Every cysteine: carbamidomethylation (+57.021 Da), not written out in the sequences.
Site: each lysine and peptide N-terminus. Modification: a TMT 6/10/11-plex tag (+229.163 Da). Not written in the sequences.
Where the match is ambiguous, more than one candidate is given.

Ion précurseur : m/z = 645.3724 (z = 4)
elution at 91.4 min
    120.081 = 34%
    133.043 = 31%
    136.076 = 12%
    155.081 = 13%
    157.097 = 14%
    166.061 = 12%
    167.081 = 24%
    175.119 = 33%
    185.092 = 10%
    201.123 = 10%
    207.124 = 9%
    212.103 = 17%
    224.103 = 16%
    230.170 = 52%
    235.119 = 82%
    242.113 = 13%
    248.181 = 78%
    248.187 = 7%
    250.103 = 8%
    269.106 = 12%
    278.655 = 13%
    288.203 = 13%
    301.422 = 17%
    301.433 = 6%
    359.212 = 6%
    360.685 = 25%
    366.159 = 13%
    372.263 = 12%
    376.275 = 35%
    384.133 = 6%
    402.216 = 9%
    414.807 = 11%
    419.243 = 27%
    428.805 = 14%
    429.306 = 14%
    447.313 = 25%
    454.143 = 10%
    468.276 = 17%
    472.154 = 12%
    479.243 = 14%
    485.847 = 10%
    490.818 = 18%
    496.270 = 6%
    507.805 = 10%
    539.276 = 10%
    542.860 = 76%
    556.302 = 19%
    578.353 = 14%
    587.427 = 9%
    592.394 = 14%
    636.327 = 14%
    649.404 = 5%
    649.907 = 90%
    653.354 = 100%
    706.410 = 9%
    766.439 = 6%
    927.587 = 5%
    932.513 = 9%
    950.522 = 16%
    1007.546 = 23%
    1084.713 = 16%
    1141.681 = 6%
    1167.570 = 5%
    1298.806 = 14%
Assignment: KVGILDVDLCGPSIPHMLR
Conf.: 99%
Mods: only the fixed ones; Calculated mass: 2577.4541 Da; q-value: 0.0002; Source protein: Cytosolic Fe-S cluster assembly factor NUBP2 (Nubp2, Q9R061); Position in protein: 49-67; Protein's organism: Mus musculus; Neutral mass: 2577.460 Da
Peak annotations: 133.04 C(cam) immonium, 155.08 int(GP), 157.10 int(VG), 167.08 int(PS-18), 175.12 y_1, 185.09 int(PS), 201.12 int(SI), 207.12 int(PH-28), 224.10 int(GPS-18), 230.17 tag ion, 235.12 int(PH), 242.11 int(GPS), 269.11 int(HM), 278.66 y_4(2+), 288.20 y_2, 366.16 int(PHM), 372.26 b_3(2+), 402.22 y_3-17, 419.24 y_3, 428.81 b_4(2+), 429.31 b_4(2+) isotope, 479.24 int(IPHM), 539.28 y_4-17, 542.86 b_6(2+), 556.30 y_4, 587.43 b_1, 592.39 b_7(2+), 636.33 y_5-17, 649.91 b_8(2+), 653.35 y_5, 766.44 y_6, 932.51 y_8-18, 950.52 y_8, 1007.55 y_9, 1084.71 b_6, 1167.57 y_10, 1298.81 b_8

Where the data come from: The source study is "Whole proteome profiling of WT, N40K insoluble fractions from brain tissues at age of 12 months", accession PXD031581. The sample originates from Mus musculus. Proteolysis was carried out with trypsin. Spectra from Q Exactive HF, fragmentation method HCD.